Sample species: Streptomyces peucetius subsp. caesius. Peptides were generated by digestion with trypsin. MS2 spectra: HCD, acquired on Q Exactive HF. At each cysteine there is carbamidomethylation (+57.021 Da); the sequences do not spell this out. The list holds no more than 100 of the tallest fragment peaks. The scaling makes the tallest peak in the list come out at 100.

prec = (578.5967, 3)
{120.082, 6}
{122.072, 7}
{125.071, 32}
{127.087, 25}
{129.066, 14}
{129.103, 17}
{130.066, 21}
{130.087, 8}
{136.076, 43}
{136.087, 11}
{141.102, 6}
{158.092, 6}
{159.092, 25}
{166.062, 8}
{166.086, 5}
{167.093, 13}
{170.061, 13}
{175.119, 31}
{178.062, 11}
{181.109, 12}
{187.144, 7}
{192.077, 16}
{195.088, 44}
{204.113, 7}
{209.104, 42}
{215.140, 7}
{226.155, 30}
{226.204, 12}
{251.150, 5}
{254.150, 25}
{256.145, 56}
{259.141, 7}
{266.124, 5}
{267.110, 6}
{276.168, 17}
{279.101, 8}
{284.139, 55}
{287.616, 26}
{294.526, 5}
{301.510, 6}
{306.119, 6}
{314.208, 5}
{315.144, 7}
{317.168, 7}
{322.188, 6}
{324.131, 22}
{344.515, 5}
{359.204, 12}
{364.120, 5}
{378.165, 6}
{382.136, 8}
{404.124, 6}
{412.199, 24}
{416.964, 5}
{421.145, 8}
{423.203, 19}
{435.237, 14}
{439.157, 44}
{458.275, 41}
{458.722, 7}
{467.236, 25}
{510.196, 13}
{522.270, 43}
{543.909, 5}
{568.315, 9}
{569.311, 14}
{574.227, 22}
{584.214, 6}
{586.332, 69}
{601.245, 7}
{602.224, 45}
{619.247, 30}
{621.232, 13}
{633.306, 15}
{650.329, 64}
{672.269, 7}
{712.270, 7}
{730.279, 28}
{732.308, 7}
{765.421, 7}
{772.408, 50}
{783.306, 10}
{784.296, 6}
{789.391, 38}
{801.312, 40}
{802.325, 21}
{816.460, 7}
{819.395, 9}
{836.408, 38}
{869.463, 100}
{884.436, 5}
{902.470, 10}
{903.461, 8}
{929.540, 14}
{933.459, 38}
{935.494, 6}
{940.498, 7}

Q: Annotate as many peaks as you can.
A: y(1) +R 175.12, y(2) +T 276.17, y(3) +M[+15.9949] 423.20, y(4) +V 522.27, y(5) +Q 650.33, y(6) +W 836.41, y(7) +P 933.46, y(7)^2 467.24, b(2) +GH 195.09, b(3) +E 324.13, b(4) +D 439.16, b(5) +Y 602.22, b(6) +Q 730.28, b(7) +A 801.31, y(1)-NH3 158.09, y(2)-NH3 259.14, y(3)-CH4SO 359.20, y(4)-CH4SO 458.28, y(5)-CH4SO 586.33, y(5)-NH3 633.31, y(6)-CH4SO 772.41, y(7)-CH4SO 869.46, y(7)-CH4SO^2 435.24, y(7)-NH3^2 458.72, y(8)-CH4SO 940.50, b(3)-H2O 306.12, b(4)-H2O 421.15, b(5)-H2O 584.21, b(6)-H2O 712.27, b(7)-H2O 783.31, b(7)-NH3 784.30, a(2) 167.09, a(5) 574.23, internal-HED 382.14, internal-PWQ 412.20, imm(Y) 136.08, imm(W) 159.09

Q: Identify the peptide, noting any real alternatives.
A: GHEDYQAPWQVM[+15.9949]TR, 99%

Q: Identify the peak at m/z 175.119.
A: You are looking at y(1) at m/z 175.119, which corresponds to the last residue (R), charge 1+.

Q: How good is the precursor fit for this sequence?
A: The expected m/z is 578.5949, making the error +3.2 ppm.

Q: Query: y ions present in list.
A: y1, y2, y3, y4, y5, y6 and y7.

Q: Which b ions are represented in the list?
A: b2, b3, b4, b5, b6 and b7.